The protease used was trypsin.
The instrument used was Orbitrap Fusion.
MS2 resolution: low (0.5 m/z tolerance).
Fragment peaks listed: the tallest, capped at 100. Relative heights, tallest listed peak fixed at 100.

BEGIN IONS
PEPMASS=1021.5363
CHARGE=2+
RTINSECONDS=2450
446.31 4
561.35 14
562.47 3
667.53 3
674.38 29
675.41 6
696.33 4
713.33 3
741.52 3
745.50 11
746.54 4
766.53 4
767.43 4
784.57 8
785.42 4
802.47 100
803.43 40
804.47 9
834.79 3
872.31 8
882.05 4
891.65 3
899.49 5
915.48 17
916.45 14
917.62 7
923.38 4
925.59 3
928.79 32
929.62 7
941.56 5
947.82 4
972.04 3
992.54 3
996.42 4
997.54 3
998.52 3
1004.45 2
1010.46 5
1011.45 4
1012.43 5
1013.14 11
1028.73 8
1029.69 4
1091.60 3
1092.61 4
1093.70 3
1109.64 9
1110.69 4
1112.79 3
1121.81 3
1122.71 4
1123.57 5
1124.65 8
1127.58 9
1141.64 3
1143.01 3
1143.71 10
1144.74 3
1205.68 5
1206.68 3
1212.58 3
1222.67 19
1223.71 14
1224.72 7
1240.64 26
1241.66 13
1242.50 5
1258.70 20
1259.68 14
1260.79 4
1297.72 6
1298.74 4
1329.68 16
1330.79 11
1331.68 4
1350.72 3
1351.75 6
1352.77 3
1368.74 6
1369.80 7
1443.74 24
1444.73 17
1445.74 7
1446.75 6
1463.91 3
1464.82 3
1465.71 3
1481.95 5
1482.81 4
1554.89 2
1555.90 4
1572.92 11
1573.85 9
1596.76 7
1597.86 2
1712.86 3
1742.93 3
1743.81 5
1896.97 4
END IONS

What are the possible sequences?
1. VSIGLENADDLIGALDDALK (near certain, 99%)

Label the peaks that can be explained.
446.31 → y4
561.35 → y5
562.47 → y5 isotope
674.38 → y6
675.41 → y6 isotope
696.33 → b7-17
713.33 → b7
745.50 → y7
746.54 → y7 isotope
766.53 → b8-18
767.43 → b8-17
784.57 → b8
802.47 → y8
803.43 → y8 isotope
899.49 → b9
915.48 → y9
928.79 → y18^2+
972.04 → y19^2+
996.42 → b10-18
1028.73 → y10
1029.69 → y10 isotope
1109.64 → b11-18
1127.58 → b11
1143.71 → y11
1144.74 → y11 isotope
1222.67 → b12-18
1223.71 → b12-18 isotope
1240.64 → b12
1258.70 → y12
1259.68 → y12 isotope
1297.72 → b13
1298.74 → b13 isotope
1329.68 → y13
1330.79 → y13 isotope
1350.72 → b14-18
1351.75 → b14-17
1352.77 → b14-17 isotope
1368.74 → b14
1443.74 → y14
1444.73 → y14 isotope
1464.82 → b15-17
1465.71 → b15-17 isotope
1481.95 → b15
1482.81 → b15 isotope
1554.89 → y15-18
1572.92 → y15
1573.85 → y15 isotope
1596.76 → b16
1597.86 → b16 isotope
1742.93 → y17

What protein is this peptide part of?
O-acetylhomoserine aminocarboxypropyltransferase (B2M23_03855, A0AAC9QSA2), residues 406 to 425; the same sequence is also encoded elsewhere (other genes: 1).

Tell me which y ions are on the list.
y4, y5, y6, y7, y8, y9, y10, y11, y12, y13, y14, y15, y17, y18 and y19.

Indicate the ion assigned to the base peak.
The peak at m/z 802.47 belongs to y8, i.e. the last 8 residues (GALDDALK), charge 1+.

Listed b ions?
b7, b8, b9, b11, b12, b13, b14, b15 and b16.